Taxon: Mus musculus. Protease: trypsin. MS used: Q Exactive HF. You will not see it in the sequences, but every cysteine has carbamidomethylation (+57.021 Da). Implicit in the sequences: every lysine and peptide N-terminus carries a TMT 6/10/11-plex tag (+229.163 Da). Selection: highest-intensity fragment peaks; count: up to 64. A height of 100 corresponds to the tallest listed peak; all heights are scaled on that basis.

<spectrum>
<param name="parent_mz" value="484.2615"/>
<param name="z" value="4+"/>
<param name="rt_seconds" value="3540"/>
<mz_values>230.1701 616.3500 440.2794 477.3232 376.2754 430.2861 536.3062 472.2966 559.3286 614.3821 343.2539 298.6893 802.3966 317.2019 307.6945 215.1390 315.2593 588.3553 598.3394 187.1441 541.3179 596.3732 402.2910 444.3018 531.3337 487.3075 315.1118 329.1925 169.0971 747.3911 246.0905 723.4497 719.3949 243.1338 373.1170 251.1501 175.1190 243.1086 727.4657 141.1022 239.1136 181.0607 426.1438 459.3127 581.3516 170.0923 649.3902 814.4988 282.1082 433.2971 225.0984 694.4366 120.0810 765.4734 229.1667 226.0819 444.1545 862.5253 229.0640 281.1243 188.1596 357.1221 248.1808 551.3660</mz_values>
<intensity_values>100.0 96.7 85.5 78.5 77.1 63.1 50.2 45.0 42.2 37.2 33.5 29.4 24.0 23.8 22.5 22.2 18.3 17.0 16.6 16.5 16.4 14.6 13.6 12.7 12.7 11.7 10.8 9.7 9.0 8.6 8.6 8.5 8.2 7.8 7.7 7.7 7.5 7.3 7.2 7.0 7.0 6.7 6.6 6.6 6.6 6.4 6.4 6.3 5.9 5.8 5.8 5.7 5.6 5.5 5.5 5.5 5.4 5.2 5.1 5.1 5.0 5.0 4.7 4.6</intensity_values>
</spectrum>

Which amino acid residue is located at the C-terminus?
The residue is lysine (K).

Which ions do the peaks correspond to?
376.2754 y1; 477.3232 y2; 614.3821 y3; 307.6945 y3(2+); 727.4657 y4; 814.4988 y5; 343.2539 b1; 472.2966 b2; 559.3286 b3; 616.3500 b4; 747.3911 b5; 459.3127 y2-18; 596.3732 y3-18; 298.6893 y3-18(2+); 541.3179 b3-18; 598.3394 b4-18; 315.2593 a1; 444.3018 a2; 531.3337 a3; 588.3553 a4; 719.3949 a5; 239.1136 internal-HT; 243.1086 internal-QN; 246.0905 internal-NM; 251.1501 internal-IH; 230.1701 whole tag

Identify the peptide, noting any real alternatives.
LESGMQNMSIHTK
P(correct): 99%
Runners-up: none found

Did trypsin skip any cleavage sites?
Missed cleavages: none.

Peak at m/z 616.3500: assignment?
mz=616.3500; ion=b4; description=the first 4 residues (LESG), charge 1+

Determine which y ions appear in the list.
y1, y2, y3, y4 and y5.

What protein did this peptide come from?
Keratin, type II cytoskeletal 8 (Krt8, P11679), residues 408 to 420.